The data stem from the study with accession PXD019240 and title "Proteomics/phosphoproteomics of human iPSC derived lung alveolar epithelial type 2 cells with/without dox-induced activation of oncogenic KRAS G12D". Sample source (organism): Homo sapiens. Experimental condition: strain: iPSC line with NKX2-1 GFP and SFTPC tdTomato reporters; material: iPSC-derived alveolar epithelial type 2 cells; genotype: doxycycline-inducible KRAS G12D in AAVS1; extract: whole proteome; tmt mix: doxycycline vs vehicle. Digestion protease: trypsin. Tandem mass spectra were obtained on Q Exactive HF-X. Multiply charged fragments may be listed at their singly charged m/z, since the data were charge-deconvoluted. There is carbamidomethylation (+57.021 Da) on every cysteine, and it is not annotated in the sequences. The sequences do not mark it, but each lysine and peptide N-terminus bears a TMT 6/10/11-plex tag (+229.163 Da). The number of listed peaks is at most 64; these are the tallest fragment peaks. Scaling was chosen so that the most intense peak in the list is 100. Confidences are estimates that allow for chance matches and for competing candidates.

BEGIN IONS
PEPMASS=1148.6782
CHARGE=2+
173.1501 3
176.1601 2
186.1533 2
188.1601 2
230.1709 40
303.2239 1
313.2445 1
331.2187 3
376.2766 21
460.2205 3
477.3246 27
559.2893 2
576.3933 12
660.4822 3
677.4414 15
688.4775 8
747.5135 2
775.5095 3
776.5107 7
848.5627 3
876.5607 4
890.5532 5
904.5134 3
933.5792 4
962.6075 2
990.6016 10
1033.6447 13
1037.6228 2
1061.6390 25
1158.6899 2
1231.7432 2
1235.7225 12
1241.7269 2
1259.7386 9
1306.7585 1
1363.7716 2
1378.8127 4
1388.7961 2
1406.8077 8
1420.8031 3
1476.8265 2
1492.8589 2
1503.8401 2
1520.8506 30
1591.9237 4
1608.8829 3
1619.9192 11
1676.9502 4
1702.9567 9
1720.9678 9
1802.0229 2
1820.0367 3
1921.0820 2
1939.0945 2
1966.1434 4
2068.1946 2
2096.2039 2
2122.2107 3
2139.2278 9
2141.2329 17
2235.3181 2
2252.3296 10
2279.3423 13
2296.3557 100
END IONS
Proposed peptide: TKSTGGAPTFNVTVTK
Confidence: very high, 99%
Mods: only the fixed ones
Molecular formula: C94[13C]12H177N22[15N]3O30
Error: +0.5 ppm
From protein: Profilin-1 (PFN1, P07737)
Location: 90-105
Species: Homo sapiens
Assignments: 376.2766 -> y1+; 477.3246 -> y2+; 576.3933 -> y3+; 677.4414 -> y4+; 776.5107 -> y5+; 890.5532 -> y6+; 1037.6228 -> y7+; 1235.7225 -> y9+; 1306.7585 -> y10+; 1363.7716 -> y11+; 1420.8031 -> y12+; 1608.8829 -> y14+; 1966.1434 -> y15+; 331.2187 -> b1+; 688.4775 -> b2+; 775.5095 -> b3+; 876.5607 -> b4+; 933.5792 -> b5+; 990.6016 -> b6+; 1061.6390 -> b7+; 1158.6899 -> b8+; 1259.7386 -> b9+; 1406.8077 -> b10+; 1520.8506 -> b11+; 1619.9192 -> b12+; 1720.9678 -> b13+; 1820.0367 -> b14+; 1921.0820 -> b15+; 1241.7269 -> b9-H2O+; 1388.7961 -> b10-H2O+; 1702.9567 -> b13-H2O+; 1802.0229 -> b14-H2O+; 303.2239 -> a1+; 660.4822 -> a2+; 747.5135 -> a3+; 848.5627 -> a4+; 962.6075 -> a6+; 1033.6447 -> a7+; 1231.7432 -> a9+; 1378.8127 -> a10+; 1492.8589 -> a11+; 1591.9237 -> a12+; 2296.3557 -> p+; 460.2205 -> int. PTFN; 559.2893 -> int. PTFNV; 230.1709 -> whole tag